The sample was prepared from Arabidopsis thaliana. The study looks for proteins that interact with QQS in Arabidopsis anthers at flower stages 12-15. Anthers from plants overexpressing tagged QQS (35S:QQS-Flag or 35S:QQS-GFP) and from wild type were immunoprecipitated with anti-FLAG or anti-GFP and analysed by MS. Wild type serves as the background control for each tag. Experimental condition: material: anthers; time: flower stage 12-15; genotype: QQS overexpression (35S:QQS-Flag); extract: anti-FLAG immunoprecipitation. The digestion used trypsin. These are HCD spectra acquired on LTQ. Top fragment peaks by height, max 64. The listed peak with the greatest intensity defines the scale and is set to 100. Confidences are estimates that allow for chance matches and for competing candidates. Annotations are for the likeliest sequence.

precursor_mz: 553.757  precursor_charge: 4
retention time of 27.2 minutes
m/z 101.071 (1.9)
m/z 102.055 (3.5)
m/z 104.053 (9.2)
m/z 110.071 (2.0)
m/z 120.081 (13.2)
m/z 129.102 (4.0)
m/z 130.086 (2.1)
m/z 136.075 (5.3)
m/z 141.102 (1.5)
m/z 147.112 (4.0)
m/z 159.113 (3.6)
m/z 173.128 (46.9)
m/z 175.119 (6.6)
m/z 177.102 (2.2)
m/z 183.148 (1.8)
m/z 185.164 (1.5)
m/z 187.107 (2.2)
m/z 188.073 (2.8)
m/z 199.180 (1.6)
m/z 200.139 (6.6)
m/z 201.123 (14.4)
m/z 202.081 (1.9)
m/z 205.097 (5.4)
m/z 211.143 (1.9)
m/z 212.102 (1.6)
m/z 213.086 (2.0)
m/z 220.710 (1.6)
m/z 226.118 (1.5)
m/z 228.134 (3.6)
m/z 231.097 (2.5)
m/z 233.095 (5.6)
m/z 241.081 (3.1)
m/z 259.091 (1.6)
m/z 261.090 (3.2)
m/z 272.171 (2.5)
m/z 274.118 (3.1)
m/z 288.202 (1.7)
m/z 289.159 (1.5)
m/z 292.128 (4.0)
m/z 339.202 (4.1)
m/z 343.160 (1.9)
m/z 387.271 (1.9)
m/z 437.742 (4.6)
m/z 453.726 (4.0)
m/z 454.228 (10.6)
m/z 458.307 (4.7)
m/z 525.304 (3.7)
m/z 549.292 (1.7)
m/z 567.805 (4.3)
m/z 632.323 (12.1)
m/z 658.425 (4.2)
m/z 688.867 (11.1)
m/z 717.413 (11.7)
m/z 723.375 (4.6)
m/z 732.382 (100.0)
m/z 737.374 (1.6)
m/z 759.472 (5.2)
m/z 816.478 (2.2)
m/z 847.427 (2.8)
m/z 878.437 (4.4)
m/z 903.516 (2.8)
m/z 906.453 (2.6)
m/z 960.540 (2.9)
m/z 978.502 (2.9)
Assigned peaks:
175.119: y1
288.202: y2
387.271: y3
458.307: y4
658.425: y6
759.472: y7
847.427: y15 2+
261.090: b2
525.304: y10-NH3 2+
233.095: a2
102.055: imm. E
104.053: imm. M
110.071: imm. H
Candidate: MEEESNEC[Carbamidomethyl]HGHITSLAVLR
Est. probability: 90%
PTMs: carbamidomethylation on C8; Calculated monoisotopic mass: 2211.0049 Da; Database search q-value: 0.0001; Measured neutral mass: 2210.999 Da; Residues whose order the peaks leave open: M1-E2, S5-I12, S14-L15